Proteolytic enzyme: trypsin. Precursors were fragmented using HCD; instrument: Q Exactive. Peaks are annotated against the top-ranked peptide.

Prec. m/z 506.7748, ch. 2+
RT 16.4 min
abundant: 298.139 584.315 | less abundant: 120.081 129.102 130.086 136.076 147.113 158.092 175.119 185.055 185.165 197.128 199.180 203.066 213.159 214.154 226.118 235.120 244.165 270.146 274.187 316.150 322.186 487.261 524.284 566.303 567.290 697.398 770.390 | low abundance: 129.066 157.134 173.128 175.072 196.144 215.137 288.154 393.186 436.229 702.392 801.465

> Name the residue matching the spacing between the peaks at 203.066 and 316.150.
The spacing of 113.084 matches leucine or isoleucine (L/I), whose residue mass is 113.084.

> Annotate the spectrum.
- y5, 584.315
- b3-H2O, 298.139
- y1, 175.119
- b3, 316.150
- y4, 487.261
- internal-PQ, 226.118
- b2, 203.066
- y6, 697.398
- y5-NH3, 567.290
- b2-H2O, 185.055
- y1-NH3, 158.092
- y5-H2O, 566.303
- a3, 288.154
- a2, 175.072

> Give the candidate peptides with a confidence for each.
DSLIPPQSR (near certain)

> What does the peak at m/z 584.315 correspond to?
What appears at m/z 584.315 is y5, namely the last 5 residues (PPQSR), charge 1+.

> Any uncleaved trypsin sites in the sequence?
There are none.